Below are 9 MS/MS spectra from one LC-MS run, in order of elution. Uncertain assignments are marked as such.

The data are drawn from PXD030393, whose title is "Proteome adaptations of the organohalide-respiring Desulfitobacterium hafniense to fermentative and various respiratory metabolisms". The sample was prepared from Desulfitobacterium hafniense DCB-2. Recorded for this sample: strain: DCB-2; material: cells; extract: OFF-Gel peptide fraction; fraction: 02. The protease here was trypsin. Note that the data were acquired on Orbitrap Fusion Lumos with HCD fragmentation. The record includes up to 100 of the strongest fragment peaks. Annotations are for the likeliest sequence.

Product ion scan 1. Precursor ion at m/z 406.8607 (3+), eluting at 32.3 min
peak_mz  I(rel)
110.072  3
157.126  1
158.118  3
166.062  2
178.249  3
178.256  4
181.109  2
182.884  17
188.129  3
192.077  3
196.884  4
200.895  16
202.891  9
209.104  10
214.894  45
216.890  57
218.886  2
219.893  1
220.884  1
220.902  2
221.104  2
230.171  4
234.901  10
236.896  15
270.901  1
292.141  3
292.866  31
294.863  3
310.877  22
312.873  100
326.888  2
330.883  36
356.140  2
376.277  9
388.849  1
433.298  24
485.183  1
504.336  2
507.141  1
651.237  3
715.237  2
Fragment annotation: H immonium at 110.07, a2 at 181.11, b2 at 209.10, intact tag at 230.17, b3-CH4SO at 292.14, b3 at 356.14, y1 at 376.28, y2 at 433.30, b4 at 485.18, y3 at 504.34, b6-CH4SO at 651.24, b6 at 715.24
Sequence: AHM(+15.99)EDDAGK(+229.16)
Confidence: 90%
Close rivals: n/a
Formula: C46[13C]4H80N13[15N]O19S
Cleavages seen: 6 of 8

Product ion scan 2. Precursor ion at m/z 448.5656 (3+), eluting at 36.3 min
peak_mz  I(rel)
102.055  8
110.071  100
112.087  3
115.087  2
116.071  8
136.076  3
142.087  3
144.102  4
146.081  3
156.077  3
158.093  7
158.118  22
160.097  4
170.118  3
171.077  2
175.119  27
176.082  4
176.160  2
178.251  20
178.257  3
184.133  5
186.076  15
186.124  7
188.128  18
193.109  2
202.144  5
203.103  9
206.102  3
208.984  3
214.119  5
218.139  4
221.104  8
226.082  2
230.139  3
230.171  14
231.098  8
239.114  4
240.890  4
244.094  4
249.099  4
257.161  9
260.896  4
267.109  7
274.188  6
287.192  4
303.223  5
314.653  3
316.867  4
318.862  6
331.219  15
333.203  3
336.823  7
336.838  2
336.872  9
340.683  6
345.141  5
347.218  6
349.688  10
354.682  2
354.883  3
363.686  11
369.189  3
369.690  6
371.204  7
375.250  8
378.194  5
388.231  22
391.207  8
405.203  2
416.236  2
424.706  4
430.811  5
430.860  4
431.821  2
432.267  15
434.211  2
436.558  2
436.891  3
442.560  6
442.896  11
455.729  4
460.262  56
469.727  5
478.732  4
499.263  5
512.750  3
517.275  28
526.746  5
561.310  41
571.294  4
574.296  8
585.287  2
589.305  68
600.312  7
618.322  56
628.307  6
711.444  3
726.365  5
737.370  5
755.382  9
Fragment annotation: E immonium at 102.06, H immonium at 110.07, R-NH3 immonium at 112.09, y1-NH3 at 158.09, y1 at 175.12, internal NV-CO at 186.12, internal TE-CO at 203.10, internal NV at 214.12, internal HT-H2O at 221.10, internal EN-H2O at 226.08, intact tag at 230.17, internal TE at 231.10, internal HT at 239.11, internal EN at 244.09, internal EH-H2O at 249.10, y2-NH3 at 257.16, internal EH at 267.11, y2 at 274.19, a1 at 303.22, b1 at 331.22, internal TEN at 345.14, b4-H2O^2 at 354.68, b4^2 at 363.69, y6-H2O^2 at 369.19, y3-NH3 at 371.20, y6^2 at 378.19, y3 at 388.23, b5-H2O^2 at 405.20, a2 at 432.27, precursor-H2O^3 at 442.56, b2 at 460.26, b6-H2O^2 at 469.73, b6^2 at 478.73, y4-H2O at 499.26, y4 at 517.28, b7-H2O^2 at 526.75, a3 at 561.31, b3-H2O at 571.29, b8^2 at 585.29, b3 at 589.31, y5-H2O at 600.31, y5 at 618.32, b4 at 726.37, y6-H2O at 737.37, y6 at 755.38
Sequence: (+229.16)-TEEHTENVR
Confidence: 99%
Close rivals: n/a
Formula: C52[13C]4H91N16[15N]O21
Cleavages seen: 8 of 8

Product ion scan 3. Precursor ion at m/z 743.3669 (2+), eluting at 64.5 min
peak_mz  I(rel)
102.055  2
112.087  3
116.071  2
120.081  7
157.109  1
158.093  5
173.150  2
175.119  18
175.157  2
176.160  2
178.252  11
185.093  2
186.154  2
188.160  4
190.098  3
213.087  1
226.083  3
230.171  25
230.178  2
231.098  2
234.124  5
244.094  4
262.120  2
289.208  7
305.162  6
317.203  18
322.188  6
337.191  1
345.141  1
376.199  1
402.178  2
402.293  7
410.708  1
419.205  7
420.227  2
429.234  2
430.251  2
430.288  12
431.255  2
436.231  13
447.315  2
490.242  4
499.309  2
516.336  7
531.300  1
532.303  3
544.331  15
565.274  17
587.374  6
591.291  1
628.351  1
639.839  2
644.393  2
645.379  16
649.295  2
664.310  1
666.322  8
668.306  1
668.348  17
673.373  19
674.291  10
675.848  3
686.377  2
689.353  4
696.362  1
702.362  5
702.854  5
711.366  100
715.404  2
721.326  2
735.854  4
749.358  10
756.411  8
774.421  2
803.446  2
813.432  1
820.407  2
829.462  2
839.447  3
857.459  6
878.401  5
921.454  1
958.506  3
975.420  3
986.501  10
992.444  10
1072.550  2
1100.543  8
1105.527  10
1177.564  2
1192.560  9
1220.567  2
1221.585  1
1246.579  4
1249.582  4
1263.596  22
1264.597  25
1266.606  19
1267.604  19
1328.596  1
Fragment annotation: E immonium at 102.06, R-NH3 immonium at 112.09, F immonium at 120.08, y1-H2O at 157.11, y1-NH3 at 158.09, y1 at 175.12, intact tag at 230.17, a1 at 289.21, y2-NH3 at 305.16, b1 at 317.20, y2 at 322.19, internal TEN at 345.14, a2 at 402.29, y3-NH3 at 419.21, b2 at 430.29, y3 at 436.23, a3 at 516.34, b3 at 544.33, y4 at 565.27, a4 at 645.38, y5-NH3 at 649.30, y5 at 666.32, b4 at 673.37, precursor-CH4SO^2 at 711.37, y6-CH4SO at 749.36, b5-CH4SO at 756.41, b5 at 820.41, b6-CH4SO at 857.46, y7-CH4SO at 878.40, b6 at 921.45, b7-CH4SO at 986.50, y8-CH4SO at 992.44, b8-CH4SO at 1100.54, y9-CH4SO at 1105.53
Sequence: (+229.16)-SLNQ(+0.98)M(+15.99)TENFR
Confidence: 99%
Close rivals: n/a
Formula: C59[13C]4H101N16[15N]O22S
Cleavages seen: 9 of 9

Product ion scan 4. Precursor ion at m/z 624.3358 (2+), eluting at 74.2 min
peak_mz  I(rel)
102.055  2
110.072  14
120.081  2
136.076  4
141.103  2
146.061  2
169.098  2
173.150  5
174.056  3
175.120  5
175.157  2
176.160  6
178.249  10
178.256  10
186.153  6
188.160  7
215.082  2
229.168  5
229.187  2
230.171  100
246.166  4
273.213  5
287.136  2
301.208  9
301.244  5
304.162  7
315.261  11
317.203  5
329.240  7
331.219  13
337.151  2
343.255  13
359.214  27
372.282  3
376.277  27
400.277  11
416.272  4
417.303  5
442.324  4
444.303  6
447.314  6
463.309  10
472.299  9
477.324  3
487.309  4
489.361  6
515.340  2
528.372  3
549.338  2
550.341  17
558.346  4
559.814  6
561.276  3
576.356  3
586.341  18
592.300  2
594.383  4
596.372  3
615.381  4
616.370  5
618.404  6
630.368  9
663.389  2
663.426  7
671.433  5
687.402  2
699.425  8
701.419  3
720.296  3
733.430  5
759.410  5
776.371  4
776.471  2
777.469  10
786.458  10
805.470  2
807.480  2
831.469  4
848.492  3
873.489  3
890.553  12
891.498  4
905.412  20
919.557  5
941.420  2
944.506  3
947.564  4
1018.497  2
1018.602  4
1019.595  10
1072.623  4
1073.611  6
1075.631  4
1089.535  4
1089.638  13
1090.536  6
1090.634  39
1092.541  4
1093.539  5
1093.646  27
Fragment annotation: no assignments
Sequence: unknown

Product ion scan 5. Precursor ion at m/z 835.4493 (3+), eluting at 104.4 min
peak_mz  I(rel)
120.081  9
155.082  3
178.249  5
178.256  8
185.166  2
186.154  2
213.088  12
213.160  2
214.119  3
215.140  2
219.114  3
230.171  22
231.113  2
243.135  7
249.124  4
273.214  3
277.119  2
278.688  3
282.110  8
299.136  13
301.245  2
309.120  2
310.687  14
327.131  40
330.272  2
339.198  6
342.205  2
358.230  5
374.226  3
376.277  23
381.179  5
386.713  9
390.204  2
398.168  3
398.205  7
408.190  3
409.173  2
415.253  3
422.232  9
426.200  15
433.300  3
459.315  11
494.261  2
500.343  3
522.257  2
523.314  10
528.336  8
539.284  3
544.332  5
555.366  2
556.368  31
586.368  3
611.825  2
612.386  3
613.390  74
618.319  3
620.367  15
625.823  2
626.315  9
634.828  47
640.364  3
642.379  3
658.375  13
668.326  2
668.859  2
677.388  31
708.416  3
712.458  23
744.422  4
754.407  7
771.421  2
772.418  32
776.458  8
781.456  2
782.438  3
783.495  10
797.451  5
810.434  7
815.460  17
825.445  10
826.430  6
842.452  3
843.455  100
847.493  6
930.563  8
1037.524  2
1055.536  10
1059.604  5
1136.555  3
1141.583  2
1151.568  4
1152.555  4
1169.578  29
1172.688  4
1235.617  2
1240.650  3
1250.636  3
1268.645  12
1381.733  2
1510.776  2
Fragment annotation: no assignments
Sequence: no peptide assigned

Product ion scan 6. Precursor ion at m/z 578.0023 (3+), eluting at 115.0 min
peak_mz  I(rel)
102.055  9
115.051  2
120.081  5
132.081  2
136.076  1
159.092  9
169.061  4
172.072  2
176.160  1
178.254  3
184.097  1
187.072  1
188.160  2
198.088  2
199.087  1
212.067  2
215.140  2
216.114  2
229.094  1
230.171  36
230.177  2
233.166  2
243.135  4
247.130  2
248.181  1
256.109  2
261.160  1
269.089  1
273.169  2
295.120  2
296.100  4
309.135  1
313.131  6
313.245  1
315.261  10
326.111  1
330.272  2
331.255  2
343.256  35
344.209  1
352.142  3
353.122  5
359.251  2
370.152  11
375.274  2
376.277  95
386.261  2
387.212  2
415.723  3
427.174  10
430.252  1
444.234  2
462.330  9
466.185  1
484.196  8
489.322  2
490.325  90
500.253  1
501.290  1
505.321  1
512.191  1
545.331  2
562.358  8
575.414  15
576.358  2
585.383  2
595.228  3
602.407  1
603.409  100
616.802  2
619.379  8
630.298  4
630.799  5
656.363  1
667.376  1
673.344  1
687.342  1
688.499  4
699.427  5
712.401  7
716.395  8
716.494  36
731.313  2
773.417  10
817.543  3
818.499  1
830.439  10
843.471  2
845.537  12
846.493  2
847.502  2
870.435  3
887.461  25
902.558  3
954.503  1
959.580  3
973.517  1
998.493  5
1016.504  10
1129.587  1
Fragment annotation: E immonium at 102.06, internal GG at 115.05, F immonium at 120.08, W immonium at 159.09, internal EG-H2O at 169.06, internal GGG at 172.07, internal EG at 187.07, internal GGD(-18.01) at 212.07, internal LE-CO at 215.14, intact tag at 230.17, internal FI-CO at 233.17, internal LE at 243.14, internal FI at 261.16, internal GGGD(-18.01) at 269.09, y2-NH3^2 at 273.17, a1 at 315.26, b1 at 343.26, y1-NH3 at 359.25, y1 at 376.28, y5^2 at 387.21, y6^2 at 415.72, y7^2 at 444.23, a2 at 462.33, b2 at 490.33, y2-NH3 at 545.33, y2 at 562.36, a3 at 575.41, b3 at 603.41, y3 at 619.38, a4 at 688.50, y4 at 716.40, b4 at 716.49, y5 at 773.42, a5 at 817.54, y6 at 830.44, b5 at 845.54, y7-NH3 at 870.44, y7 at 887.46, b6 at 902.56, b7 at 959.58, y8-H2O at 998.49, y8 at 1016.50, y9 at 1129.59
Sequence: (+229.16)-LFILEGGGD(-18.01)GWK(+229.16)
Confidence: 90%
Close rivals: n/a
Formula: C77[13C]8H128N16[15N]2O20
Cleavages seen: 11 of 11

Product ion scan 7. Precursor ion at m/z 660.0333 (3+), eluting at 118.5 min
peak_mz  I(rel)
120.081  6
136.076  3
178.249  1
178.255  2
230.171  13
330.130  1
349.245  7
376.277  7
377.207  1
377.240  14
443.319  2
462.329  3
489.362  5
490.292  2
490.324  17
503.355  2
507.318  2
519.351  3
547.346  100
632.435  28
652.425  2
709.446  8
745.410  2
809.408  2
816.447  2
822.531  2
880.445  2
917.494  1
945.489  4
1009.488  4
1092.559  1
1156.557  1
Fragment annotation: F immonium at 120.08, Y immonium at 136.08, intact tag at 230.17, y1 at 376.28, b1 at 377.21, y2 at 489.36, b2 at 490.29, y3 at 652.43, y4 at 709.45, b4-CH4SO at 745.41, b4 at 809.41, b5-CH4SO at 816.45, y5 at 822.53, b5 at 880.45, b6-CH4SO at 945.49, b6 at 1009.49, b7-CH4SO at 1092.56, b7 at 1156.56
Sequence: (+229.16)-M(+15.99)IW(+3.99)EAEFLGYLK(+229.16)
Confidence: 90%
Close rivals: n/a
Formula: C88[13C]8H146N16[15N]2O24S
Cleavages seen: 10 of 11

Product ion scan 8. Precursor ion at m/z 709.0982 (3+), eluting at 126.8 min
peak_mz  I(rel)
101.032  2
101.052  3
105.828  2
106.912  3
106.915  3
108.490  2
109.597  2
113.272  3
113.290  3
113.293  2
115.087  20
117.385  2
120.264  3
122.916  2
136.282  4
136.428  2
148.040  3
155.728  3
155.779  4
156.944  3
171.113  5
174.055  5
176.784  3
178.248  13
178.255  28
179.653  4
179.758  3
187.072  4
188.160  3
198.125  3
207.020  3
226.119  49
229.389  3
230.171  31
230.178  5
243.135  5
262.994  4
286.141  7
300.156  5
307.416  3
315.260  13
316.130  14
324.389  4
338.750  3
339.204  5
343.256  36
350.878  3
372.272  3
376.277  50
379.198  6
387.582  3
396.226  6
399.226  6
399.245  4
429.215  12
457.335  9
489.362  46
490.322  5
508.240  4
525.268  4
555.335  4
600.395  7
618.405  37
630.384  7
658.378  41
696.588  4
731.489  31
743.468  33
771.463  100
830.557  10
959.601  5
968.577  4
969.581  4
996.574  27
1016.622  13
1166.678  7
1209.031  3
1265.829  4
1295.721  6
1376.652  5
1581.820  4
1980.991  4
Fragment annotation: internal LG at 171.11, internal GE at 187.07, internal PQ-CO at 198.13, internal PQ at 226.12, intact tag at 230.17, internal LE at 243.14, internal GEV at 286.14, internal LGE at 300.16, a1 at 315.26, internal PW(+31.99) at 316.13, internal IPQ at 339.20, b1 at 343.26, y1 at 376.28, internal PQLG at 396.23, internal LGEV at 399.23, internal PW(+31.99)I at 429.22, y2 at 489.36, internal PQLGE at 525.27, y3-H2O at 600.40, y3 at 618.41, a3 at 630.38, b3 at 658.38, y4 at 731.49, a4 at 743.47, b4 at 771.46, y5 at 830.56, y6 at 959.60, a6 at 968.58, a6+i at 969.58, b6 at 996.57, y7 at 1016.62, b8 at 1166.68, b9 at 1295.72
Sequence: (+229.16)-IPW(+31.99)IPQLGEVLEIK(+229.16)
Confidence: 90%
Close rivals: n/a
Formula: C95[13C]8H167N19[15N]2O26
Cleavages seen: 11 of 13

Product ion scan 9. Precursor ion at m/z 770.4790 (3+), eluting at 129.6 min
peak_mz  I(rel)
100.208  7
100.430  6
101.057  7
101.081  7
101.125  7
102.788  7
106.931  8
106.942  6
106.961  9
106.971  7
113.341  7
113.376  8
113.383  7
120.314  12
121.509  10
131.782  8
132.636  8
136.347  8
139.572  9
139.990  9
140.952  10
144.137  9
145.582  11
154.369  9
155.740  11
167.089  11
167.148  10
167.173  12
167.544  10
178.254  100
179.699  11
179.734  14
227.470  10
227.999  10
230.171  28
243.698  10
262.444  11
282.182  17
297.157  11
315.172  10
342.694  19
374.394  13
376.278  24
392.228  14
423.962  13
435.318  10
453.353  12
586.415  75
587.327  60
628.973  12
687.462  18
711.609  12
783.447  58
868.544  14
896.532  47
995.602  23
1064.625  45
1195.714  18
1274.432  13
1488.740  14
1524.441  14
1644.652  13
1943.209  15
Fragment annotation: intact tag at 230.17, b3^2 at 342.69, y1 at 376.28, b4^2 at 392.23, y3 at 586.42, b2 at 587.33, y4 at 687.46, b4 at 783.45, a5 at 868.54, b5 at 896.53, b6 at 995.60, b7-H2O at 1064.63, b8 at 1195.71
Sequence: (+229.16)-EK(+100.02)PVLVSLINSLTPLK(+229.16)
Confidence: 90%
Close rivals: n/a
Formula: C101[13C]8H187N21[15N]2O30
Cleavages seen: 9 of 15